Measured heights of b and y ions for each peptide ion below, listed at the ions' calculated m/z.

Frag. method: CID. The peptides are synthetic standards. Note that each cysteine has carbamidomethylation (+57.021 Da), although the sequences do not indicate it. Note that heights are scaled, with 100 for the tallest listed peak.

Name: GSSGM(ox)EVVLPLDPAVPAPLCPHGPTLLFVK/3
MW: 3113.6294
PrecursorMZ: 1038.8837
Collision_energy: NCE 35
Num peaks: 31
565.192 1 b6
619.418 1 y5
664.261 4 b7
739.913 4 y13²⁺
763.329 5 b8
775.432 1 y14²⁺
823.958 37 y15²⁺
873.492 3 y16²⁺
874.540 3 y8
876.413 18 b9
957.537 43 y18²⁺
973.466 2 b10
1011.599 3 y9
1015.051 4 y19²⁺
1071.593 2 y20²⁺
1086.550 2 b11
1108.651 4 y10
1120.119 100 y21²⁺
1121.056 44 b22²⁺
1149.567 1 b23²⁺
1176.661 43 y22²⁺
1201.577 5 b12
1226.195 32 y23²⁺
1268.682 1 y11
1275.729 7 y24²⁺
1340.251 4 y25²⁺
1381.766 2 y12
1468.735 7 b15
1478.819 2 y13
1485.795 1 y28²⁺
1646.909 11 y15

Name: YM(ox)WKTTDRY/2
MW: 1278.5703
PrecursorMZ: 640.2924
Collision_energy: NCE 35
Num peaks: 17
277.632 6 y4²⁺
311.106 34 b2
313.144 16 b4²⁺
338.182 47 y2
414.191 9 b6²⁺
453.209 6 y3
485.243 78 y7²⁺
497.185 16 b3
549.755 47 b8²⁺
554.257 31 y4
558.761 100 y8²⁺
625.280 12 b4
655.305 97 y5
726.328 9 b5
783.400 56 y6
942.403 25 b7
969.479 88 y7

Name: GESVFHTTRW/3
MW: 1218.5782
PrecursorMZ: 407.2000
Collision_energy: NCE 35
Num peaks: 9
187.071 18 b2
205.097 1 y1
274.103 2 b3
350.680 2 y5²⁺
424.214 12 y6²⁺
473.748 6 y7²⁺
508.251 24 b9²⁺
517.264 100 y8²⁺
563.294 2 y4

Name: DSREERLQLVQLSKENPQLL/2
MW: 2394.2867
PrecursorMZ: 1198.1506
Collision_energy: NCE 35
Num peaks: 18
470.297 2 y4
488.210 2 b4
617.253 4 b5
841.478 11 y7
890.028 2 y15²⁺
906.484 17 b15²⁺
928.510 4 y8
954.549 9 y16²⁺
963.506 9 b16²⁺
1019.071 4 y17²⁺
1041.594 2 y9
1076.061 4 b18²⁺
1097.121 4 y18²⁺
1132.603 37 b19²⁺
1140.637 100 y19²⁺
1622.948 2 y14
1779.049 9 y15
1908.091 4 y16

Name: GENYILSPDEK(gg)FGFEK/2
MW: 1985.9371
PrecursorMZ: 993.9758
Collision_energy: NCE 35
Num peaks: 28
301.114 2 b3
423.224 1 y3
464.178 10 b4
480.245 7 y4
577.262 12 b5
605.791 3 y9²⁺
627.314 12 y5
649.307 2 y10²⁺
690.346 12 b6
705.849 1 y11²⁺
762.391 3 y12²⁺
777.378 12 b7
843.922 6 y13²⁺
869.452 8 y6
900.944 4 y14²⁺
920.923 2 b15²⁺
965.465 1 y15²⁺
998.494 6 y7
1113.521 5 y8
1118.500 2 b10
1210.574 94 y9
1297.606 100 y10
1360.638 5 b11
1410.690 52 y11
1507.706 4 b12
1523.774 11 y12
1711.796 2 b14
1840.839 1 b15